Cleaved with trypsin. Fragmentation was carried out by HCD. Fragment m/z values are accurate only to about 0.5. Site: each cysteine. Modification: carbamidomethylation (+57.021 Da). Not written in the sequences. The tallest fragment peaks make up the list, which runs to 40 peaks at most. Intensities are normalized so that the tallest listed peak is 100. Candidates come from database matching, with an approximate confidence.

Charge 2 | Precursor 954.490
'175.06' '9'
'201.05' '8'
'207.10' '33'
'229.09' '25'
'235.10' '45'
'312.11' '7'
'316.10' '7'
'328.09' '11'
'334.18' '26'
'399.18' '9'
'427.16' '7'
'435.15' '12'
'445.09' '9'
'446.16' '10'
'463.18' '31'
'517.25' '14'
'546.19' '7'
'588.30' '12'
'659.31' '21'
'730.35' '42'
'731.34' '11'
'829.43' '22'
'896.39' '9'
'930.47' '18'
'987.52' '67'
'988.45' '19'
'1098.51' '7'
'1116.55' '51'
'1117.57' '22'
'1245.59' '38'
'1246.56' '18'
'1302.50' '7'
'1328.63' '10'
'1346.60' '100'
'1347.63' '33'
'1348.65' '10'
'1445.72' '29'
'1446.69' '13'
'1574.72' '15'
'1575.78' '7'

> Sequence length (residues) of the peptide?
19 residues.

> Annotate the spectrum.
y1 +R: 175.06
y4 +TVA: 446.16
y5 +A: 517.25
y6 +A: 588.30
y7 +A: 659.31
y8 +A: 730.35
y9 +V: 829.43
y10 +T: 930.47
y11 +G: 987.52
y12 +E: 1116.55
y13 +E: 1245.59
y14 +T: 1346.60
y15 +V: 1445.72
y16 +E: 1574.72
b2 +SF: 235.10
b3 +V: 334.18
b4 +E: 463.18
y2-17: 229.09
y3-17: 328.09
y12-18: 1098.51
y14-18: 1328.63
b3-18: 316.10
b4-18: 445.09
b13-18: 1302.50
a2: 207.10
a4: 435.15
y8+i: 731.34
y11+i: 988.45
y12+i: 1117.57
y13+i: 1246.56
y14+i: 1347.63
y15+i: 1446.69
y16+i: 1575.78

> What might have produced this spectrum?
SFVEVTEEGTVAAAATVAR
P(correct): 0.99

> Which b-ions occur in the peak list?
b2, b3 and b4.

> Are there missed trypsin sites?
No missed cleavages.

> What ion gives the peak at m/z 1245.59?
The peak at m/z 1245.59 comes from y13, that is, the last 13 residues (EEGTVAAAATVAR), charge 1+.